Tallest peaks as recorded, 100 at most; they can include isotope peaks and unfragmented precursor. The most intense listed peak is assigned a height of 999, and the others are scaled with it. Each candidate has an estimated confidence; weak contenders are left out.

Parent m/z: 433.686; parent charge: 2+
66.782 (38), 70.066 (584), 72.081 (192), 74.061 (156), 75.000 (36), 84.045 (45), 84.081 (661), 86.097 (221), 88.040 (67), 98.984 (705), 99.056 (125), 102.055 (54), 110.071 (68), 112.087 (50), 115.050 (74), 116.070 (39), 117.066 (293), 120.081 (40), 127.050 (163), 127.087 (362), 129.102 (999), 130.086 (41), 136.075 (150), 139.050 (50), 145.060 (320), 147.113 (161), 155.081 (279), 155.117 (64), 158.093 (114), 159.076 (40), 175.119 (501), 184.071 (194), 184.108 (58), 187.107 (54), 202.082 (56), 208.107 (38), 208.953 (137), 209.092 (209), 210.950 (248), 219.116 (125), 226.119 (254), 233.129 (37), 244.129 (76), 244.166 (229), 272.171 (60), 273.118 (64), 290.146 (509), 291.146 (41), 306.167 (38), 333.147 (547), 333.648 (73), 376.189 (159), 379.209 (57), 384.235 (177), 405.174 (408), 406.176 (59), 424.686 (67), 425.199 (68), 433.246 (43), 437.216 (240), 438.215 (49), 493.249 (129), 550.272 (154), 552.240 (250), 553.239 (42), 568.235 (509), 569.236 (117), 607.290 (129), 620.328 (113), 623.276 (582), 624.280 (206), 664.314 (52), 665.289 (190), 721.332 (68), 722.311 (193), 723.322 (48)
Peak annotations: immonium P (70.066), immonium D (88.040), immonium R-NH3 (112.087), a2 (117.066), b2-H2O (127.050), immonium Y (136.075), b2 (145.060), y1-NH3 (158.093), y1 (175.119), b3-H2O (184.071), b3 (202.082), y2-NH3 (273.118), y2 (290.146), y5^2 (333.147), y5^2 isotope (333.648), y3 (405.174), y3 isotope (406.176), y4 (568.235), y4 isotope (569.236), y5 (665.289), y6 (722.311)
Peptide matches:
1) GSGPYDDR, confident
Modifications: none
Elemental formula: C35H51N11O15
Monoisotopic mass: 865.3566 Da
Bonds covered: 6 of 7
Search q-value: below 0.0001
Species: Saccharomyces cerevisiae

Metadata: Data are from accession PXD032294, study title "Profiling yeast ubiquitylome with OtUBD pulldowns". Organism of origin: Saccharomyces cerevisiae. Sample details: material: whole cell lysate, affinity pulldown eluate; medium: YPD; time: mid-exponential phase. Proteolysis: trypsin. MS instrument: Q Exactive.